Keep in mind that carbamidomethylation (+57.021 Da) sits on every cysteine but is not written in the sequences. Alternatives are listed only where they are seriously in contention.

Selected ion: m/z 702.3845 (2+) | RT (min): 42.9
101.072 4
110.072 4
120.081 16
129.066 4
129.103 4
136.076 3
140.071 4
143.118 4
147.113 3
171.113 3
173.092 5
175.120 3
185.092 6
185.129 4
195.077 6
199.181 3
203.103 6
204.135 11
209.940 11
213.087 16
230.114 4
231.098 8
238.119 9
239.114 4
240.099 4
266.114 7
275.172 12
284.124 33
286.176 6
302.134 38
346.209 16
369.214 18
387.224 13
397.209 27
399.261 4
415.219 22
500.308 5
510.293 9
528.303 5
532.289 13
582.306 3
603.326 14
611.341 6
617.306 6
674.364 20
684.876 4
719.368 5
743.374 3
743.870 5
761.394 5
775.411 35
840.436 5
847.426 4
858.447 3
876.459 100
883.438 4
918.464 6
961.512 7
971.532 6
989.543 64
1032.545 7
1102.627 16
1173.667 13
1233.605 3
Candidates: {"ETALLTTAAWAAGK": 0.99}
Mods: none; Theoretical neutral mass: 1402.7456 Da; Source protein: Scavenger receptor cysteine-rich domain-containing group B protein (SSC4D, Q8WTU2); Residues: 326-339; Neutral mass: 1402.754 Da
Ion assignments:
int. AG-CO 101.072
int. AG 129.066
y1-H2O 129.103
y1 147.113
int. AL 185.129
a2 203.103
y2 204.135
b2-H2O 213.087
b2 231.098
y3 275.172
b3-H2O 284.124
int. TAL 286.176
b3 302.134
y4 346.209
a4 387.224
b4-H2O 397.209
int. TALL 399.261
b4 415.219
a5 500.308
b5-H2O 510.293
b5 528.303
y5 532.289
y6 603.326
b6-H2O 611.341
y7 674.364
y8 775.411
y9-H2O 858.447
y9 876.459
y10-H2O 971.532
y10 989.543
y11 1102.627
y12 1173.667
Probably co-isolated: TAGAAASLSEAWLR/2 at m/z 702.37, with b2 173.092, y1 175.120, b3 230.114, y6 761.394, y8 961.512, y9 1032.545

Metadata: Species of origin: Homo sapiens. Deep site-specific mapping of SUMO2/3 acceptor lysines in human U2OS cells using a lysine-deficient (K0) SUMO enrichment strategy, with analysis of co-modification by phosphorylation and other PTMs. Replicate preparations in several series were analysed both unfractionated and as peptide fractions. Conditions of this sample: strain: U2OS; material: cells; method: Q Exactive HF; fraction: F5. Proteolysis was carried out with trypsin. The spectra were recorded with HCD fragmentation.